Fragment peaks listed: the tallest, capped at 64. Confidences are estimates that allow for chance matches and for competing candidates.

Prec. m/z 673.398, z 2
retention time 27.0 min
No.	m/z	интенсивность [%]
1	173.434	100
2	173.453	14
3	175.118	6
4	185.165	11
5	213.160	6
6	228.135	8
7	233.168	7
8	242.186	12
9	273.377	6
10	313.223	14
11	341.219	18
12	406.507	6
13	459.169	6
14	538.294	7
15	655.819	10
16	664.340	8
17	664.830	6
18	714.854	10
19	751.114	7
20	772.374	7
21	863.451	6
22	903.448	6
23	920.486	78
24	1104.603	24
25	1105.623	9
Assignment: LKAIPGVESIYR (prob. 90%)
Intensity explained: 37%
Bond coverage: 5 of 11
Precursor neutral mass: 1344.781 Da
Peaks accounted for:
* 175.118 = y1+
* 538.294 = y4+
* 920.486 = y8+
* 1104.603 = y10+
* 242.186 = b2+
* 313.223 = b3+
* 903.448 = y8-NH3+

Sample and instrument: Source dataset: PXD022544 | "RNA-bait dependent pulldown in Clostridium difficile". Taxonomy: Clostridioides difficile 630. Bait RNAs coupled to adaptor-biotin streptavidin Dynabeads M-270; lysate applied, washed, eluted with LDS sample buffer; LC-MS/MS on Orbitrap Fusion. Experimental condition: strain: 630; material: cell lysate; extract: RNA-bait pull-down eluate (streptavidin beads). The enzyme used for digestion was trypsin. The fragmentation method was HCD, and the measurements were made on Orbitrap Fusion.